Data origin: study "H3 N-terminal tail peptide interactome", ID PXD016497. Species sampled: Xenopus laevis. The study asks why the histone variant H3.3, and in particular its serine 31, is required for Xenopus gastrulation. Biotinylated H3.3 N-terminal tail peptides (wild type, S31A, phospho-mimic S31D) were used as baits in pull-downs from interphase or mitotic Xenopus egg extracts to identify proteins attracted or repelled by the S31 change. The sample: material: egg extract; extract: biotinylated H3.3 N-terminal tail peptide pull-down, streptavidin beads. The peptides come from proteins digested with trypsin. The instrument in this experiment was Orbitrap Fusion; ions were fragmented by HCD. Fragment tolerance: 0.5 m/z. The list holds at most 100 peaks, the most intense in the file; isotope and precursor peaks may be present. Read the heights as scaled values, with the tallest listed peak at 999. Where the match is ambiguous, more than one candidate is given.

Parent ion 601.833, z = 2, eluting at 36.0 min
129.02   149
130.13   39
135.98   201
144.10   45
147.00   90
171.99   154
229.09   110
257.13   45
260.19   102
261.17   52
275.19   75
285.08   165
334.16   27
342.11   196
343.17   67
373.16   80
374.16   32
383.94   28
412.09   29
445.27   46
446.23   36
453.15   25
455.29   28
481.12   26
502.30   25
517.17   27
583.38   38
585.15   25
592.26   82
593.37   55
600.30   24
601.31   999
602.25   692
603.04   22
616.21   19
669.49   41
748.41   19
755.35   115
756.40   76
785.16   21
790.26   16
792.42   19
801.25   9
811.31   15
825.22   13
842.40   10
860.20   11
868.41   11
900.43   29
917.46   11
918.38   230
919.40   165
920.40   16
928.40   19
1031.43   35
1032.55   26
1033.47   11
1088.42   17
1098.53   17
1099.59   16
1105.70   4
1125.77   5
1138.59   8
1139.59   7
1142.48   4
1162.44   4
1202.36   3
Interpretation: NGLYYFGIKK
Estimated probability: 0.99
Molecular formula: C59H87N13O14
Calculated mass: 1201.6495 Da
Explained intensity: 33%
Backbone bonds with an ion: 8 of 9
Observed mass: 1201.651 Da
Order taken from the database: G7-I8
Marked peaks: 129.02 y(1)-H2O+ | 135.98 immonium Y | 144.10 a(2)+ | 147.00 y(1)+ | 171.99 b(2)+ | 275.19 y(2)+ | 285.08 b(3)+ | 445.27 y(4)+ | 592.26 y(5)+ | 755.35 y(6)+ | 918.38 y(7)+ | 919.40 y(7)+ M+1 | 928.40 b(8)+ | 1031.43 y(8)+ | 1032.55 y(8)+ M+1 | 1088.42 y(9)+